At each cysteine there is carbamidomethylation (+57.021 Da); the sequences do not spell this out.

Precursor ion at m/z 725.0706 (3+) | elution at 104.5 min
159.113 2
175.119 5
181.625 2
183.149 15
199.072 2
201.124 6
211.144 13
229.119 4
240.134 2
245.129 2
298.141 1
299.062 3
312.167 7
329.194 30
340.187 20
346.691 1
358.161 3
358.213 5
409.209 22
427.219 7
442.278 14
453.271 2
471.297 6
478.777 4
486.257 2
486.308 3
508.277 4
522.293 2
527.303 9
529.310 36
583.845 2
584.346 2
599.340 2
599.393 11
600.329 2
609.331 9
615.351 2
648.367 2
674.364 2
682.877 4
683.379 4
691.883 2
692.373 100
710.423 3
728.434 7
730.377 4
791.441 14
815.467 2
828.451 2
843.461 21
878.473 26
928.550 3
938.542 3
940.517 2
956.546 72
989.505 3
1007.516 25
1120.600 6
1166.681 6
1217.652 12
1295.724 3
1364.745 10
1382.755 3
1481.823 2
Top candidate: DLEKPFLLPIESVYSIPGR [confident, 99%]
Mods: none
Chemical formula: C102H161N23O29
Precursor error: +3.2 ppm
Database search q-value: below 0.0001
Order not fixed by the main ion series: D1-L2, P5-F6, P17-G18
Matched peaks: 175.12: y1, 183.15: int(LP-CO), 201.12: a2, 211.14: int(LP), 229.12: b2, 245.13: int(PF), 312.17: y3-NH3, 329.19: y3, 340.19: int(PIE), 346.69: y6^2, 358.16: b3, 358.21: int(PFL), 427.22: int(PIES), 442.28: y4, 453.27: int(LPIE), 471.30: int(PFLL), 478.78: b8^2, 486.26: b4, 486.31: int(KPFL), 527.30: b9^2, 529.31: y5, 583.85: b10^2, 584.35: b10^2 iso1, 600.33: y11-H2O^2, 609.33: y11^2, 648.37: b11^2, 674.36: y6-H2O, 682.88: b12-H2O^2, 683.38: b12-H2O^2 iso1, 691.88: b12^2, 692.37: y6, 730.38: b6, 791.44: y7, 815.47: a7, 843.46: b7, 878.47: y8, 928.55: a8, 938.54: b8-H2O, 956.55: b8, 989.51: y9-H2O, 1007.52: y9, 1120.60: y10, 1166.68: b10, 1217.65: y11, 1295.72: b11, 1364.75: b12-H2O, 1382.76: b12, 1481.82: b13

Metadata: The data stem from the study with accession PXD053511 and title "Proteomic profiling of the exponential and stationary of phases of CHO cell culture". organism=Cricetulus griseus. Sample details: strain: CHO-K1GS (non-antibody producing); material: cell pellet; medium: CD FortiCHO with 4 mM L-glutamine; treatment: cycloheximide before harvest; dose: 100 µg/ml for 5 min; time: 96 h (exponential phase). Protease: trypsin. MS/MS on Orbitrap Eclipse, fragmentation by HCD.